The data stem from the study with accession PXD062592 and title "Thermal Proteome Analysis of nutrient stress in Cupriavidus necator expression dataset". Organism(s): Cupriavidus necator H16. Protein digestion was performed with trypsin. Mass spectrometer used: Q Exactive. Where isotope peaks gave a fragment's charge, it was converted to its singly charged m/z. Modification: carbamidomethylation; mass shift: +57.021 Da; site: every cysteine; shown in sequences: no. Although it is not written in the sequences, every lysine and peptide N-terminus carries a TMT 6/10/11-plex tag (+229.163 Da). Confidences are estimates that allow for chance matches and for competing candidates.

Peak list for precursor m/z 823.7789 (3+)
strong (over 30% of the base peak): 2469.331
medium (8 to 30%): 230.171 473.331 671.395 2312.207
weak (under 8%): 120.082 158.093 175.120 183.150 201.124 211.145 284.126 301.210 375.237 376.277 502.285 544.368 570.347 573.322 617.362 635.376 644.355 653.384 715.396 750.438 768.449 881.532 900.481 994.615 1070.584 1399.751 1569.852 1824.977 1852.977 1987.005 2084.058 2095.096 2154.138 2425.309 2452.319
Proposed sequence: SGQAAAAQTLRDGLPGELESIR (fairly confident, 90%)
Mods: only the fixed ones | Elemental formula: C101[13C]4H178N31[15N]O36 | Mass error: -1.5 ppm | Explained intensity: 60% | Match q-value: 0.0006 | From protein: Uncharacterized protein (H16_A0992, Q0KCY6) | Residues: 61-82 | Taxon: Cupriavidus necator
Identified fragments: 158.093 y1-NH3, 175.120 y1, 230.171 intact tag, 375.237 y3, 502.285 b3, 573.322 b4, 617.362 y5, 644.355 b5, 715.396 b6, 900.481 y8, 1070.584 y10, 1399.751 b12, 1569.852 b14, 1824.977 a17, 1852.977 b17, 2095.096 b19, 2469.331 precursor